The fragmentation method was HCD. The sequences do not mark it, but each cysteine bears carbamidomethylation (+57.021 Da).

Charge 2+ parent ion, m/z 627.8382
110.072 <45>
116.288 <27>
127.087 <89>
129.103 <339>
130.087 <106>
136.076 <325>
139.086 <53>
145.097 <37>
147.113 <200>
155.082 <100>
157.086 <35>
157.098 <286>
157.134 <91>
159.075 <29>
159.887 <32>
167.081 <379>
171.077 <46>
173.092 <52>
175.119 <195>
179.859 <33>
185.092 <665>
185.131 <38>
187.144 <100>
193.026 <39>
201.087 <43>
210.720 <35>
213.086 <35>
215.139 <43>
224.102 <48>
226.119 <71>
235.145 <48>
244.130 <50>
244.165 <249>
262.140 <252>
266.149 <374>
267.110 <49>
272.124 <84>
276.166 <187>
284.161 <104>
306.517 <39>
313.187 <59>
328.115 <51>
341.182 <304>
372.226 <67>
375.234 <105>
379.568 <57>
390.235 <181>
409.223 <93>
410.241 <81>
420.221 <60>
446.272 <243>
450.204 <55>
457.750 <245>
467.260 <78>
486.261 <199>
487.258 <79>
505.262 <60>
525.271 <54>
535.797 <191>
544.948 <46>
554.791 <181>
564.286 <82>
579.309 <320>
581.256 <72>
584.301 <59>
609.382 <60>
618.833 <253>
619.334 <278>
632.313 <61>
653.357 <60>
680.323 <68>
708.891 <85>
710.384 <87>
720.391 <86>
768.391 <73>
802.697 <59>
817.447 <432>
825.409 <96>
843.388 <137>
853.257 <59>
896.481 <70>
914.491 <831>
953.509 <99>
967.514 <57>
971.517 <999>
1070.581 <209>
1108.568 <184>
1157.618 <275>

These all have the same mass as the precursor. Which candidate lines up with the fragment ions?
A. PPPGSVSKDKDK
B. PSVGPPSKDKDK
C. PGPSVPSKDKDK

Answer: B

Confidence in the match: 99%
Peaks accounted for: int. GP-CO 127.087 | y1-H2O 129.103 | y1-NH3 130.087 | y1 147.113 | int. GP 155.082 | a2 157.098 | b2-H2O 167.081 | b2 185.092 | y2-H2O 244.130 | y2 262.140 | b3-H2O 266.149 | b3 284.161 | a4 313.187 | b4 341.182 | y3-H2O 372.226 | y3 390.235 | y7^2+ 409.223 | int. PPSK 410.241 | b5-H2O 420.221 | y8^2+ 457.750 | y9^2+ 486.261 | y4 505.262 | y10^2+ 535.797 | b11^2+ 554.791 | y11^2+ 579.309 | precursor-H2O^2+ 618.833 | precursor-H2O^2+ isotope 619.334 | y6 720.391 | y7 817.447 | y8-H2O 896.481 | y8 914.491 | y9-H2O 953.509 | y9 971.517 | y10 1070.581 | b11 1108.568 | y11 1157.618